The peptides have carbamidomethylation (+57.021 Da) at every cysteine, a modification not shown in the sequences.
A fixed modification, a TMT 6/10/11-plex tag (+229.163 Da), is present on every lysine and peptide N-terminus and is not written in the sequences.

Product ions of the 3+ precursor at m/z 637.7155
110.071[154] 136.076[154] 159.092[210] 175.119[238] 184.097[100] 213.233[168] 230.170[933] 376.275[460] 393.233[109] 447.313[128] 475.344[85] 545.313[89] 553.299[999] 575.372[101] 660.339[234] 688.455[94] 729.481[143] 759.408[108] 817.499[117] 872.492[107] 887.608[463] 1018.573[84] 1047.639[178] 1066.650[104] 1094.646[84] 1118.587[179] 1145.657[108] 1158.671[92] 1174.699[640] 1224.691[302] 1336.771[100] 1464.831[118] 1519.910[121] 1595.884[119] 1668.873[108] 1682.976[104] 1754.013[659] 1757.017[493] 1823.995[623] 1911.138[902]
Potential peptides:
1. YMNKVELQAK (90%)
Calculated mass: 1910.1268 Da
Intensity explained: 33%
Termini: one end was not made by the enzyme
Residues whose order the peaks leave open: M2-V5
Explained peaks: {"136.076": "Imm-Y", "230.170": "cleaved tag", "376.275": "y1", "393.233": "b1", "447.313": "y2", "575.372": "y3", "688.455": "y4", "817.499": "y5", "1066.650": "a5", "1094.646": "b5", "1336.771": "b7", "1464.831": "b8", "1911.138": "prec"}

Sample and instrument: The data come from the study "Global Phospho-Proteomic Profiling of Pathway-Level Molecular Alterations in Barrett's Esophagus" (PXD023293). Source species: Homo sapiens. Recorded for this sample: material: esophageal biopsy; multiplexed: Barrett's esophagus, paired adjacent normal and non-Barrett's control biopsies. Enzymatic digestion was performed using trypsin. The experiment used Q Exactive HF-X as its mass spectrometer. Processing: isotope clusters collapsed and converted to charge 1; other peaks left as measured.